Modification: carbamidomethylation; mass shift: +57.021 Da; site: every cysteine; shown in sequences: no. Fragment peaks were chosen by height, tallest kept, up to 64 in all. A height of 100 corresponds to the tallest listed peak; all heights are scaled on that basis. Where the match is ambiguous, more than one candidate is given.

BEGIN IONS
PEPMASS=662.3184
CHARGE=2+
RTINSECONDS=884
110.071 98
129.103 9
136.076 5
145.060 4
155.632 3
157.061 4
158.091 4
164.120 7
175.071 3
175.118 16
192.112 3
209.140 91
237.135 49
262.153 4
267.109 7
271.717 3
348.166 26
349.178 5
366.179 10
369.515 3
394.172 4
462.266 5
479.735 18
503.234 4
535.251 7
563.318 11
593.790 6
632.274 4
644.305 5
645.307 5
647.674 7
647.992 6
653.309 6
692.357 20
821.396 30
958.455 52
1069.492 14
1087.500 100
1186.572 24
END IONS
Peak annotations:
mz,ion
175.118,y1 +R
262.153,y2 +S
349.178,y3 +S
462.266,y4 +L
563.318,y5 +T
692.357,y6 +E
821.396,y7 +E
958.455,y8 +H
479.735,y8^2
1087.500,y9 +E
1186.572,y10 +V
593.790,y10^2
237.135,b2 +HV
366.179,b3 +E
503.234,b4 +H
632.274,b5 +E
158.091,y1-NH3
1069.492,y9-H2O
535.251,y9-H2O^2
348.166,b3-H2O
209.140,a2
653.309,prec-H2O^2
157.061,SS-H2O internal
175.071,SS internal
267.109,EH internal
110.071,immonium H
Top hit: HVEHEETLSSR
Match confidence: 99%
Modifications: none; Molecular formula: C54H86N18O21; Intensity explained: 90%; From protein: Glypican-3 (GPC3, P51654); Location: 377-387; Species: Homo sapiens; Peptide ends: one end was not made by the enzyme

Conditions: Taxon: Homo sapiens. Immunoprecipitation with anti-THP+EHP antibody; urea denaturation, TCEP reduction, chloroacetamide alkylation, PNGase F deglycosylation, trypsin/LysC or chymotrypsin digestion, C18 cleanup; Orbitrap Fusion Lumos (CID or EThcD) or Exploris 480 with FAIMS. Sample conditions: material: urine; method: Orbitrap Exploris 480, FAIMS 3 compensation voltages, 180 min gradient. enzyme=trypsin. Spectra were acquired by HCD fragmentation.